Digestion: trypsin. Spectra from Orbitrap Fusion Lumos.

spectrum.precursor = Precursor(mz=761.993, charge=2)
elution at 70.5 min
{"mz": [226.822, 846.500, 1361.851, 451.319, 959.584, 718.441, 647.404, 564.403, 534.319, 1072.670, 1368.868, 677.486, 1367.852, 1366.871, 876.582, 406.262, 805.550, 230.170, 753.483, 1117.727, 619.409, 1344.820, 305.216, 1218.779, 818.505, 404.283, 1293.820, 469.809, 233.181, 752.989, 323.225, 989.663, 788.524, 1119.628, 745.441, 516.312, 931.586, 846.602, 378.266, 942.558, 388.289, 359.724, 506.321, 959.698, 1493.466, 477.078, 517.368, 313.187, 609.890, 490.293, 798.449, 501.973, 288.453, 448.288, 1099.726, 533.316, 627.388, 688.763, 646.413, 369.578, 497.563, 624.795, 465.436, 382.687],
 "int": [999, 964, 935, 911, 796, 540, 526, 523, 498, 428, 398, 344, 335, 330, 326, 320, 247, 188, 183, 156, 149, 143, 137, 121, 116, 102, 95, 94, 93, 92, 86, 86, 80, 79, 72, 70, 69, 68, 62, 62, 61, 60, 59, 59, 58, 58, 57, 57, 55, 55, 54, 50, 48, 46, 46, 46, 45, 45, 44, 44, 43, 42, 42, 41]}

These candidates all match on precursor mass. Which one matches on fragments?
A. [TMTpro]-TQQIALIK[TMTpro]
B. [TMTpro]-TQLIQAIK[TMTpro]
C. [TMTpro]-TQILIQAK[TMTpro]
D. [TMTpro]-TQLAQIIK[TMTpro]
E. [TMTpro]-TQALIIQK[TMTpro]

Candidate D. Ion matches (b and y): 10 for A, 10 for B, 8 for C, 14 for D and 8 for E.

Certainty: 99%
Matched peaks: 305.22 (cleaved tag); 313.19 (internal-QLA); 378.27 (a1); 406.26 (b1); 451.32 (y1); 506.32 (a2); 516.31 (b2-H2O); 534.32 (b2); 564.40 (y2); 619.41 (a3); 647.40 (b3); 677.49 (y3); 718.44 (b4); 752.99 (parent-H2O²⁺); 753.48 (parent-NH3²⁺); 788.52 (y4-NH3); 805.55 (y4); 818.51 (a5); 846.50 (b5); 876.58 (y5); 931.59 (a6); 942.56 (b6-NH3); 959.58 (b6); 989.66 (y6); 1072.67 (b7); 1117.73 (y7)